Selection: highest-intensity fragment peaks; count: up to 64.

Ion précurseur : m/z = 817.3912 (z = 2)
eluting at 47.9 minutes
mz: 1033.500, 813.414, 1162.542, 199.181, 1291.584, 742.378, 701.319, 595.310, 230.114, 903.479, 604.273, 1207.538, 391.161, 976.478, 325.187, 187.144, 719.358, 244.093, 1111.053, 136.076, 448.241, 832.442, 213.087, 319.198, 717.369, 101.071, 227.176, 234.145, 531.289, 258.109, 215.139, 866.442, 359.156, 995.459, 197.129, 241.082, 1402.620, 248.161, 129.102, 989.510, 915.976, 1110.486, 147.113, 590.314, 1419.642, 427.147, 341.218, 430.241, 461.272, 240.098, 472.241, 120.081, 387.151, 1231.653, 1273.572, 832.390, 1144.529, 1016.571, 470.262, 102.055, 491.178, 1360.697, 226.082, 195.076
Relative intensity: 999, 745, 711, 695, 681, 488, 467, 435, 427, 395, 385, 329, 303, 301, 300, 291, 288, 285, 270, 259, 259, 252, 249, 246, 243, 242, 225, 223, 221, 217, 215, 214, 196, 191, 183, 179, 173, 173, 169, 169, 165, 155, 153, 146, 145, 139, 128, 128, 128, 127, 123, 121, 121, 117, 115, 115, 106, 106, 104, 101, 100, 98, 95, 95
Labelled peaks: y1 +K at 147.113 | y2 +T at 248.161 | y3 +A at 319.198 | y4 +E at 448.241 | y5 +F at 595.310 | y6 +F at 742.378 | y7 +A at 813.414 | y8 +Y at 976.478 | y9 +G at 1033.500 | y10 +E at 1162.542 | y11 +E at 1291.584 | y12 +Q at 1419.642 | b2 +IT at 215.139 | b4 +QE at 472.241 | y1-18 at 129.102 | y10-18 at 1144.529 | y11-18 at 1273.572 | y12-17 at 1402.620 | y12-18^2 at 701.319 | b2-18 at 197.129 | b3-18 at 325.187 | a2 at 187.144 | int TQ at 230.114 | int QE-18 at 240.098 | int QE at 258.109 | int TQE at 359.156 | int QEE at 387.151 | Imm-Q at 101.071 | Imm-E at 102.055 | Imm-F at 120.081 | Imm-Y at 136.076
Likeliest peptide: ITQEEGYAFFEATK
How sure: 0.99
Modified residues: none
Formula: C75H108N16O25
Theoretical neutral mass: 1632.7672 Da
Precursor error: +0.4 ppm
Share of listed intensity explained: 57%
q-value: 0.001
Residues whose order the peaks leave open: I1-T2

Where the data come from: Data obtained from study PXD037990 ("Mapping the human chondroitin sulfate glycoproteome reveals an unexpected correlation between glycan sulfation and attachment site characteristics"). Sample details: organism: Homo sapiens; material: urine; clinical group: healthy; extract: strong anion exchange enriched chondroitin sulfate glycopeptides. The protein sample was treated with trypsin for digestion. Spectra were recorded on Orbitrap Fusion using HCD fragmentation.